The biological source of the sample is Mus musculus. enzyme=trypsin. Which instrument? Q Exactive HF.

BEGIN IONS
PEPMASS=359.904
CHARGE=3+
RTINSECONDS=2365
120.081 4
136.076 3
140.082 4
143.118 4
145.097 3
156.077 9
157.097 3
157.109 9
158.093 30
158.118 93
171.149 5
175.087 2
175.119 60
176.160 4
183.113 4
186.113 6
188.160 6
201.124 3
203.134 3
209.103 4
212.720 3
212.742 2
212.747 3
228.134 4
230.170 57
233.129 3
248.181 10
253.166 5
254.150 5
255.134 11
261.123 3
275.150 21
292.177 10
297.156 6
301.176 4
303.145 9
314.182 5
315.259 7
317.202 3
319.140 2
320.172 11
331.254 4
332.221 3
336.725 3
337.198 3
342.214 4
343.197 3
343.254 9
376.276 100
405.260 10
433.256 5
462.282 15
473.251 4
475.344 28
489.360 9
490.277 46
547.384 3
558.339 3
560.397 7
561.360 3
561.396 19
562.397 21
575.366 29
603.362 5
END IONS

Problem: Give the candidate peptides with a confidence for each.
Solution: RYIGIVK(+229.16)
Reliability: very strong, 98%
Not ruled out: -

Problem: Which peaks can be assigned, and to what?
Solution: 376.276 is y1, 475.344 is y2, 320.172 is b2, 433.256 is b3, 490.277 is b4, 603.362 is b5, 303.145 is b2-NH3, 473.251 is b4-NH3, 292.177 is a2, 405.260 is a3, 462.282 is a4, 575.366 is a5, 136.076 is Imm-Y, 230.170 is intact tag

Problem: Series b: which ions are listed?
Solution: b2, b3, b4 and b5.

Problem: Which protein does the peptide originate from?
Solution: Heterogeneous nuclear ribonucleoprotein F (Hnrnpf, Q9Z2X1), residues 218 to 224.